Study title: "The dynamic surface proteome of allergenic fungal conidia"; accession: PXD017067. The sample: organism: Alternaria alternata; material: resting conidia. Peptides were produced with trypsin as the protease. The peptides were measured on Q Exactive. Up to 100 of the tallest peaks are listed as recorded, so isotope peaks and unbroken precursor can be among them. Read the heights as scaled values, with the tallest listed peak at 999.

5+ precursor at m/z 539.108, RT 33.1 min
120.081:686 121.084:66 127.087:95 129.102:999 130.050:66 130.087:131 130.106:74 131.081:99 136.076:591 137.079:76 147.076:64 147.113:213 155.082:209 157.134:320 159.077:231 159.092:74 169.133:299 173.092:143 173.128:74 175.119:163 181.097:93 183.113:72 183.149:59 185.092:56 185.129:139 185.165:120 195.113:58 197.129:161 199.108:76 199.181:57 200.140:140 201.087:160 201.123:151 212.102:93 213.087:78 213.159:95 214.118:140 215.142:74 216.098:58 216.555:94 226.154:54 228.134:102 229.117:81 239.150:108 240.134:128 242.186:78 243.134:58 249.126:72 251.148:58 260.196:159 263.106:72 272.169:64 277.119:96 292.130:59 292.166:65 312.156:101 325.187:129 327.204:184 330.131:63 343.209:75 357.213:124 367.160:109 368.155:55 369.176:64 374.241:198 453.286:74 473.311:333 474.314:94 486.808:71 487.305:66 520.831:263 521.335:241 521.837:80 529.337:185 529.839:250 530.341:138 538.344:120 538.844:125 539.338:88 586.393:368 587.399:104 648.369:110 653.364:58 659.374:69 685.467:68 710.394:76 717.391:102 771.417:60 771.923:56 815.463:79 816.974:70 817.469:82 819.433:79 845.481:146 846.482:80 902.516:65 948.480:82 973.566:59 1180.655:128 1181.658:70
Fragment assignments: 129.102 [y1-H2O]; 136.076 [imm. Y]; 586.393 [y5]; 473.311 [y4]; 159.077 [b2]; 147.113 [y1]; 374.241 [y3]; 327.204 [int LVN]; 260.196 [y2]; 130.087 [y1-NH3]; 325.187 [int PVQ]; 1180.655 [y11]; 357.213 [y3-NH3]; 367.160 [int PGPD]; 587.399 [y5 13C]; 312.156 [int PVD]; 131.081 [a2]; 474.314 [y4 13C]; 212.102 [int GGP]; 817.469 [y15++ 13C]; 242.186 [y2-H2O]; 137.079 [imm. Y 13C]; 710.394 [y13-NH3++]; 453.286 [int PVQK]; 130.106 [y1-H2O 13C]; 1181.658 [y11 13C]; 816.974 [y15++]; 685.467 [y6]; 369.176 [int GPVD]; 216.098 [b3]
ID: TGGPVDYKKIPVQKPGPDEVLVNIK
Probability: 90%
Calculated mass: 2690.5007 Da
Share of listed intensity explained: 39%
Bond coverage: 10 of 24
From protein: alcohol dehydrogenase (AA0117_g6500, A0A177DK14)
Observed mass: 2690.504 Da
Order not shown by the fragments: T1-G2, P4-I10, P11-K14, P15-E19